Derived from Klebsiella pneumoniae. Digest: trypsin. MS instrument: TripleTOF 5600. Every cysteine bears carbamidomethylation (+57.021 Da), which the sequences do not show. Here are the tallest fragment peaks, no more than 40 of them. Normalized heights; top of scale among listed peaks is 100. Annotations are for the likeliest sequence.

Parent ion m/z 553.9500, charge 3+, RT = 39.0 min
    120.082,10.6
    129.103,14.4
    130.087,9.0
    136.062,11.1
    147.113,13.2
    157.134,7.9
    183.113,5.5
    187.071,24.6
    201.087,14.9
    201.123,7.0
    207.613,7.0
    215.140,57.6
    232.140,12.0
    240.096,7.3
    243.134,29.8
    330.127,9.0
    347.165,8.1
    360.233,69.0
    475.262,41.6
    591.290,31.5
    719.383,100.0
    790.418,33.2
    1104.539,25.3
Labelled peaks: 120.082 (Imm-F), 129.103 (y1-H2O), 130.087 (y1-NH3), 147.113 (y1), 187.071 (int. GE), 201.087 (int. EA), 215.140 (a2), 243.134 (b2), 330.127 (int. EEA), 360.233 (y3), 475.262 (y4), 719.383 (y6), 790.418 (y7), 1104.539 (y10)
Top candidate: IEEALGEQAPFN[Deamidated]GRK 99%
Chemical formula: C72H114N20O25
Calculated monoisotopic mass: 1658.8264 Da
Precursor error: +1.1 ppm
Matched intensity: 82%
Protein match: Enolase (eno, A6TD53)
Protein positions: 412-426
Precursor neutral mass: 1658.828 Da